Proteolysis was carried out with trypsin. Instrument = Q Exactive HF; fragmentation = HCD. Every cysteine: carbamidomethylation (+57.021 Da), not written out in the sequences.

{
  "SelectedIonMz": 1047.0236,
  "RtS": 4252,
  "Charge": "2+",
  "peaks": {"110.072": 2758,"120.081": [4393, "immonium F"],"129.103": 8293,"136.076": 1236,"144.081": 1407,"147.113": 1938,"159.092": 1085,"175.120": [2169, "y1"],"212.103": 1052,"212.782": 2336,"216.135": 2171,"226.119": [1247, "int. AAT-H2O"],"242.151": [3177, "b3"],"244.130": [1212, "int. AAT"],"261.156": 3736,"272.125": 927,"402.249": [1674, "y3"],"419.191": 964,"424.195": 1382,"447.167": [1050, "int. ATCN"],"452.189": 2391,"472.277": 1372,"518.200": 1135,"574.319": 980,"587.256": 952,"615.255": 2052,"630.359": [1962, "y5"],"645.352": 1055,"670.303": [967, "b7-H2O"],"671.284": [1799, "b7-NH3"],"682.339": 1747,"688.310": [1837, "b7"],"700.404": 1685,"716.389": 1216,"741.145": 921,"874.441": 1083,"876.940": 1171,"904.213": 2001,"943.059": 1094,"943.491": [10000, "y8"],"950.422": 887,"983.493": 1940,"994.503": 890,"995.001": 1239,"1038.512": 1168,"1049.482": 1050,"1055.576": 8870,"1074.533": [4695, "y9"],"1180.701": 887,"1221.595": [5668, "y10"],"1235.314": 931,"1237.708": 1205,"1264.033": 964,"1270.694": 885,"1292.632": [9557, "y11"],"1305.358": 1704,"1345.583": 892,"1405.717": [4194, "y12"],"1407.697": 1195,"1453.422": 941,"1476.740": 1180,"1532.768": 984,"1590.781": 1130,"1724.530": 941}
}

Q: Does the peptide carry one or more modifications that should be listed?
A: No modification to report.

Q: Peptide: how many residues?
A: The peptide is 19 residues long.

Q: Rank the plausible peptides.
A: VAATCNAIAFMPTDLDQVR
Probability correct: 0.90

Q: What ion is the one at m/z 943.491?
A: Peak m/z 943.491 -> y8: the last 8 residues (PTDLDQVR), charge 1+.

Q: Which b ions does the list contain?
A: b3 and b7.

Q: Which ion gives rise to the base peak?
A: The ion observed at m/z 943.491 is y8. It represents the last 8 residues (PTDLDQVR), charge 1+.